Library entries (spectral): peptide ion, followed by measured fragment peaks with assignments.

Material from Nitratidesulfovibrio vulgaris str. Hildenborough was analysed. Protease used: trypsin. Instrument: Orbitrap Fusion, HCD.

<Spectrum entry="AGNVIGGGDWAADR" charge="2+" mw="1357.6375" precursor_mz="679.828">
<moz>120.08 129.07 136.08 138.62 166.82 167.03 173.47 173.48 175.12 177.90 186.12 214.12 229.57 233.13 235.14 237.13 237.34 243.11 244.09 244.17 283.14 297.16 311.17 314.18 342.18 343.16 356.19 363.10 363.87 378.13 384.23 410.24 432.22 438.24 474.27 548.75 554.96 570.30 587.35 618.30 634.30 658.40 661.39 668.35 689.32 704.38 773.41 790.35 836.38 845.47 847.37 902.46 904.40 904.48 953.43 999.45 1002.49 1017.48 1027.11 1052.49 1115.59 1116.55 1117.75 1130.57</moz>
<intensity>8 2 9 2 2 2 9 22 11 2 3 3 2 11 8 2 2 43 3 2 2 8 3 35 26 6 2 2 2 3 2 10 2 3 2 3 2 7 2 23 12 2 2 2 2 4 2 4 10 3 18 2 100 2 2 3 3 65 2 2 3 4 2 2</intensity>
<assignment>"" "b2" "" "" "" "" "" "" "y1" "" "int. NV-CO" "int. NV" "" "" "" "" "" "b3" "" "" "" "" "" "a4" "b4" "" "" "" "" "" "int. GNVI" "" "y4" "b5-NH3" "" "" "" "" "" "y5" "" "" "" "" "" "" "" "y7" "" "" "y8" "" "y9" "" "" "" "" "y10" "" "b12-NH3" "" "y11" "" ""</assignment>
</Spectrum>
Confidence in the match: 0.99

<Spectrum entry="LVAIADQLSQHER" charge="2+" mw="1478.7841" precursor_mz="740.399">
<moz>105.07 105.08 110.69 116.74 116.75 123.32 123.33 123.35 123.36 130.40 130.47 130.47 130.51 138.26 138.30 146.75 146.76 146.77 155.99 157.13 166.30 166.31 166.37 173.48 173.49 177.57 185.17 190.02 190.11 203.58 203.85 203.92 204.17 210.03 213.16 227.10 236.45 277.26 284.20 299.06 362.29 415.17 442.72 448.86 487.92 493.24 493.28 598.80 624.32 626.80 634.32 656.32 769.40 815.46 840.84 897.46 945.32 1012.49 1083.52 1102.28 1196.61 1232.08 1267.63 1268.94</moz>
<intensity>13 14 13 13 15 13 16 12 14 13 12 14 13 15 13 13 13 11 11 15 13 13 11 100 53 13 18 11 12 11 13 12 11 14 51 12 12 15 65 17 12 11 11 11 12 13 16 14 14 15 20 40 18 13 14 40 12 59 99 12 15 13 42 12</intensity>
<assignment>"" "" "" "" "" "" "" "" "" "" "" "" "" "" "" "" "" "" "" "" "" "" "" "" "" "" "a2" "" "" "" "" "" "" "" "b2" "" "" "" "b3" "" "" "" "" "" "" "" "" "y10^2" "" "" "y11^2" "y5" "y6" "" "" "y7" "" "y8" "y9" "" "y10" "" "y11" ""</assignment>
</Spectrum>
Confidence in the match: 0.99